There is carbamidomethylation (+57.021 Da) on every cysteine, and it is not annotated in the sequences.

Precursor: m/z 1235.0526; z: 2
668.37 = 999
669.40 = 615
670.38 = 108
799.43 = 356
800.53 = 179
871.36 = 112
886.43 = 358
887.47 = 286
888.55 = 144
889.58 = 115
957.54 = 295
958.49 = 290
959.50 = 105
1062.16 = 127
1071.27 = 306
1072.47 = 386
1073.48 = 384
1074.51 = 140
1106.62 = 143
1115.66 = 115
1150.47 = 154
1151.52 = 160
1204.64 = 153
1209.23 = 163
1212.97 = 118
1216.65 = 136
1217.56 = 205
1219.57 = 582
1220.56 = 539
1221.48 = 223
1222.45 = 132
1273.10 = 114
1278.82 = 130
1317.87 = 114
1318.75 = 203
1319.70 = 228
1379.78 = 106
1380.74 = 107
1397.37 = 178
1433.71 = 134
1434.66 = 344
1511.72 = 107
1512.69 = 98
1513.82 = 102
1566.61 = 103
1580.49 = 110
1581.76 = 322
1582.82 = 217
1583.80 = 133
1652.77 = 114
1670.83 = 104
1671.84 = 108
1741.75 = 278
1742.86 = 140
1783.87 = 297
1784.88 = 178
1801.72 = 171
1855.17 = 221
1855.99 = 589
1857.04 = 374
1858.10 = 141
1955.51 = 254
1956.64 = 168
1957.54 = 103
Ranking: unassigned
Neutral mass: 2468.091 Da

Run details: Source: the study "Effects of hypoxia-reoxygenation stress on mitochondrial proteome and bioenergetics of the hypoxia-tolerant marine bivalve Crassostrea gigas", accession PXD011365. The biological source of the sample is Magallana gigas. Recorded for this sample: material: gill mitochondria; extract: phosphoprotein-enriched mitochondrial proteins. The peptides come from proteins digested with trypsin. Tandem mass spectra were obtained by CID. Fragments were measured at unit resolution, so match them within 0.5 m/z.